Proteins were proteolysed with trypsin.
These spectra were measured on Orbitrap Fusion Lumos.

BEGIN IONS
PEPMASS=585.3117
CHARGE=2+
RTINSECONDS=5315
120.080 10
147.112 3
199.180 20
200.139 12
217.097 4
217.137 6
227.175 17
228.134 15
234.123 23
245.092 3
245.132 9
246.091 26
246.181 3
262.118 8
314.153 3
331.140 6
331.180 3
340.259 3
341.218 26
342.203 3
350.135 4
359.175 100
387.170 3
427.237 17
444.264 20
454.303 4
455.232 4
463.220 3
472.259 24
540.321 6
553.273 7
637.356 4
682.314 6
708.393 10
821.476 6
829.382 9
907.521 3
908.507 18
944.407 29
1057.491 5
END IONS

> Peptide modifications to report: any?
Yes. The peptide carries the following: deamidation on N7.

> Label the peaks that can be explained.
147.112 = y(1) +K, 246.181 = y(2) +V, 637.356 = y(5) +YN[Deamidated]I, 708.393 = y(6) +A, 821.476 = y(7) +I, 908.507 = y(8) +S, 262.118 = b(2) +NF, 245.092 = b(2)-NH3, 331.140 = b(3)-H2O, 234.123 = a(2), 120.080 = Imm-F

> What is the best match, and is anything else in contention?
#1 NFSIAYN[Deamidated]IVK [good, 95%]